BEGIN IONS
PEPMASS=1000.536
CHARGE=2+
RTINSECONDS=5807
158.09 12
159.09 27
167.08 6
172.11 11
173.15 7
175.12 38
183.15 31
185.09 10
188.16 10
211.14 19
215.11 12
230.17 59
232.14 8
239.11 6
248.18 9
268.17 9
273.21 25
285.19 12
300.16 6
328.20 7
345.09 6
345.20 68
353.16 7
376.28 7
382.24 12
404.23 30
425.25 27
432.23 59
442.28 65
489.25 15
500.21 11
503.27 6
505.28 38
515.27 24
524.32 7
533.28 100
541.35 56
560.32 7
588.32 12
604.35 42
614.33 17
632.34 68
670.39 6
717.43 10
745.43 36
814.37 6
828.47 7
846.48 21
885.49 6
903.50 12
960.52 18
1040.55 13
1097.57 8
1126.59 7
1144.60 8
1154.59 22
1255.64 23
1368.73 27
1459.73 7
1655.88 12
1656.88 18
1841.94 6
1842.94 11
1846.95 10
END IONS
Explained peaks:
* 175.12 = y1 +R
* 232.14 = y2 +G
* 442.28 = y4 +PL
* 541.35 = y5 +V
* 670.39 = y6 +E
* 1040.55 = y9 +PSW
* 1097.57 = y10 +G
* 1154.59 = y11 +G
* 1255.64 = y12 +T
* 1368.73 = y13 +I
* 345.20 = b1 +[TMT6plex]-D
* 432.23 = b2 +S
* 533.28 = b3 +T
* 632.34 = b4 +V
* 745.43 = b5 +I
* 846.48 = b6 +T
* 903.50 = b7 +G
* 960.52 = b8 +G
* 1144.60 = b10 +PS
* 1459.73 = b12 +WE
* 158.09 = y1-NH3
* 215.11 = y2-NH3
* 328.20 = y3-NH3
* 425.25 = y4-NH3
* 524.32 = y5-NH3
* 515.27 = b3-H2O
* 614.33 = b4-H2O
* 828.47 = b6-H2O
* 885.49 = b7-H2O
* 1126.59 = b10-H2O
* 404.23 = a2
* 505.28 = a3
* 604.35 = a4
* 717.43 = a5
* 167.08 = internal PS-H2O
* 183.15 = internal PL-CO
* 185.09 = internal PS
* 211.14 = internal PL
* 268.17 = internal PLG
* 500.21 = internal PSWE
* 159.09 = immonium W
* 230.17 = cleaved tag
Top candidate: [TMT6plex]-DSTVITGGPSWEVPLGR, probability 99%
Calculated mass: 1999.0577 Da | Intensity explained: 83% | Measured neutral mass: 1999.057 Da | Stretches of unproven order: P9-S10, P14-L15

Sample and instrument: Proteolytic enzyme: trypsin. Which instrument and fragmentation? Q Exactive and HCD.